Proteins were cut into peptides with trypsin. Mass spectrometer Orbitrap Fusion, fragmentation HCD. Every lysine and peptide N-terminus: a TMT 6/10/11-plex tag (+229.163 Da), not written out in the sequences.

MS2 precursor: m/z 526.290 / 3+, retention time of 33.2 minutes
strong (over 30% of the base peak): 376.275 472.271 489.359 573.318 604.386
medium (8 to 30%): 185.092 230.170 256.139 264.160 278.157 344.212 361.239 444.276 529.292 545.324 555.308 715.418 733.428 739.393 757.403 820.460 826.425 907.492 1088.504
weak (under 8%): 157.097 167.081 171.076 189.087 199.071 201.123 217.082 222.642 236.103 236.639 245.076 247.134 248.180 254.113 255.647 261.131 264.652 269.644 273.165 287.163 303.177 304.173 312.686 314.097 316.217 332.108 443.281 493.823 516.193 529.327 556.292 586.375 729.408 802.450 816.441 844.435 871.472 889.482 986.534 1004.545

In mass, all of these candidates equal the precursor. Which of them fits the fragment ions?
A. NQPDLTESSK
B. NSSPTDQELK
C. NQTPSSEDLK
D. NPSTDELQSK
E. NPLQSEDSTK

Answer: C
How many b and y ions does each candidate match? 3 for A, 4 for B, 13 for C, 2 for D and 2 for E.

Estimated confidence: 0.99
Fragment assignments: 376.275 = y(1), 489.359 = y(2), 604.386 = y(3), 733.428 = y(4), 820.460 = y(5), 907.492 = y(6), 1004.545 = y(7), 344.212 = b(1), 472.271 = b(2), 573.318 = b(3), 757.403 = b(5), 844.435 = b(6), 1088.504 = b(8), 586.375 = y(3)-H2O, 715.418 = y(4)-H2O, 802.450 = y(5)-H2O, 889.482 = y(6)-H2O, 986.534 = y(7)-H2O, 555.308 = b(3)-H2O, 556.292 = b(3)-NH3, 739.393 = b(5)-H2O, 826.425 = b(6)-H2O, 316.217 = a(1), 444.276 = a(2), 545.324 = a(3), 729.408 = a(5), 816.441 = a(6), 157.097 = int PS-CO, 167.081 = int PS-H2O, 185.092 = int PS, 189.087 = int SE-CO, 199.071 = int SE-H2O, 217.082 = int SE, 245.076 = int ED, 314.097 = int SED-H2O, 332.108 = int SED, 516.193 = int PSSED, 230.170 = cleaved tag